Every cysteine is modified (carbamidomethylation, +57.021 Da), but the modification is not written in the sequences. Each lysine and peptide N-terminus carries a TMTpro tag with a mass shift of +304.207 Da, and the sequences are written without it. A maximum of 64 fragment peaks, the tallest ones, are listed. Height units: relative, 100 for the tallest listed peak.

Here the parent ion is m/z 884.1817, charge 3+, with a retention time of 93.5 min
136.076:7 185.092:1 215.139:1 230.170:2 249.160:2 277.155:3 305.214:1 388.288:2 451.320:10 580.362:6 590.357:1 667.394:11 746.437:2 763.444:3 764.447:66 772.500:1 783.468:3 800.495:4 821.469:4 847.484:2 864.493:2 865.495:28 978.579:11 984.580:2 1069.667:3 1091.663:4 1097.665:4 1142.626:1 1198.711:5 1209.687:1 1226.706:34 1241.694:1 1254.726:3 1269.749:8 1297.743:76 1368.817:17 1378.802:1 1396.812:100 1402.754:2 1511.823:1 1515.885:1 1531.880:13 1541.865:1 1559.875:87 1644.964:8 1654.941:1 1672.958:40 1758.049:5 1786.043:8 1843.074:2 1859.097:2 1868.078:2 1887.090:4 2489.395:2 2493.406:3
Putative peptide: REPLPSLEAVYLITPSEK (99%)
PTMs: only the fixed ones
Calculated monoisotopic mass: 2649.5238 Da
Explained intensity: 95%
Bond coverage: 14 of 17
Observed mass: 2649.523 Da
Residues whose order the peaks leave open: R1-E2, P3-L4, P5-S6
Fragment matches: 136.076 imm(Y), 185.092 internal-PS, 215.139 internal-IT, 249.160 internal-YL-CO, 277.155 internal-YL, 305.214 whole tag, 451.320 y1, 580.362 y2, 590.357 b2, 667.394 y3, 746.437 y4-H2O, 764.447 y4, 772.500 a4, 783.468 b4-NH3, 800.495 b4, 847.484 y5-H2O, 865.495 y5, 978.579 y6, 984.580 b6, 1069.667 a7, 1091.663 y7, 1097.665 b7, 1198.711 a8, 1209.687 b8-NH3, 1226.706 b8, 1254.726 y8, 1269.749 a9, 1297.743 b9, 1368.817 a10, 1378.802 b10-H2O, 1396.812 b10, 1531.880 a11, 1541.865 b11-H2O, 1559.875 b11, 1644.964 a12, 1654.941 b12-H2O, 1672.958 b12, 1758.049 a13, 1786.043 b13, 1859.097 a14, 1887.090 b14

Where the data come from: Origin (species): Rattus norvegicus. Enzyme: trypsin. Instrument used: Q Exactive HF.